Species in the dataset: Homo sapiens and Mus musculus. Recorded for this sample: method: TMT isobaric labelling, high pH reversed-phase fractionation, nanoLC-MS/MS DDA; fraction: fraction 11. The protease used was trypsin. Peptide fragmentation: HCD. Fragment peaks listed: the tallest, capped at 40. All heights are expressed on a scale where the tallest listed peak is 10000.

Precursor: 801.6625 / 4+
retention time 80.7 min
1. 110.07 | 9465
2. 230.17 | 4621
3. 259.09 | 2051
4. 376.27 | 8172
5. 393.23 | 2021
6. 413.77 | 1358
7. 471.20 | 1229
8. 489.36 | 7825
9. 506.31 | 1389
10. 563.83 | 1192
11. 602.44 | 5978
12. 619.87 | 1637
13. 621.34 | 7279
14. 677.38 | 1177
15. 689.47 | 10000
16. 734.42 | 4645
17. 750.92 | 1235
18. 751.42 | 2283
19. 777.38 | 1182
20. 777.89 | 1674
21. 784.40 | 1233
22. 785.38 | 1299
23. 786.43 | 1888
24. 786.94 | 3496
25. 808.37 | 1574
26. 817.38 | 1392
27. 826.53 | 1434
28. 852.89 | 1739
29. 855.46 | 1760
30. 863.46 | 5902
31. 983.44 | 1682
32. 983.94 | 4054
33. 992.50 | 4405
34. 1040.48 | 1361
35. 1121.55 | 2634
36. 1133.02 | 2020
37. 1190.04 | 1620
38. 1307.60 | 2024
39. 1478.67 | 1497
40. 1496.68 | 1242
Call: [TMT6plex]-YLDLEEEADSTHAFDLGQNHSIIK[TMT6plex] [99%]
PTMs: a TMT 6/10/11-plex tag on the N-terminus and a TMT 6/10/11-plex tag on K24; Elemental formula: C136[13C]8H221N33[15N]2O47; Precursor error: +0.6 ppm; Share of listed intensity explained: 78%; Backbone bonds with an ion: 17 of 23; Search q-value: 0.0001; Protein match: BAG family molecular chaperone regulator 5 (Bag5, Q8CI32)
Labelled peaks:
1. 110.07 | 9465 = imm(H)
2. 230.17 | 4621 = intact tag
3. 259.09 | 2051 = int(EE)
4. 376.27 | 8172 = y1
5. 393.23 | 2021 = b1
6. 413.77 | 1358 = y5++
7. 471.20 | 1229 = int(HAFD)
8. 489.36 | 7825 = y2
9. 506.31 | 1389 = b2
10. 563.83 | 1192 = ?
11. 602.44 | 5978 = y3
12. 619.87 | 1637 = y9++
13. 621.34 | 7279 = b3
14. 677.38 | 1177 = y10++
15. 689.47 | 10000 = y4
16. 734.42 | 4645 = b4
17. 750.92 | 1235 = y11++
18. 751.42 | 2283 = ?
19. 777.38 | 1182 = ?
20. 777.89 | 1674 = ?
21. 784.40 | 1233 = ?
22. 785.38 | 1299 = ?
23. 786.43 | 1888 = y12++
24. 786.94 | 3496 = y12++ M+1
25. 808.37 | 1574 = ?
26. 817.38 | 1392 = ?
27. 826.53 | 1434 = y5
28. 852.89 | 1739 = ?
29. 855.46 | 1760 = ?
30. 863.46 | 5902 = b5
31. 983.44 | 1682 = b15++
32. 983.94 | 4054 = ?
33. 992.50 | 4405 = b6
34. 1040.48 | 1361 = ?
35. 1121.55 | 2634 = b7
36. 1133.02 | 2020 = ?
37. 1190.04 | 1620 = ?
38. 1307.60 | 2024 = b9
39. 1478.67 | 1497 = ?
40. 1496.68 | 1242 = ?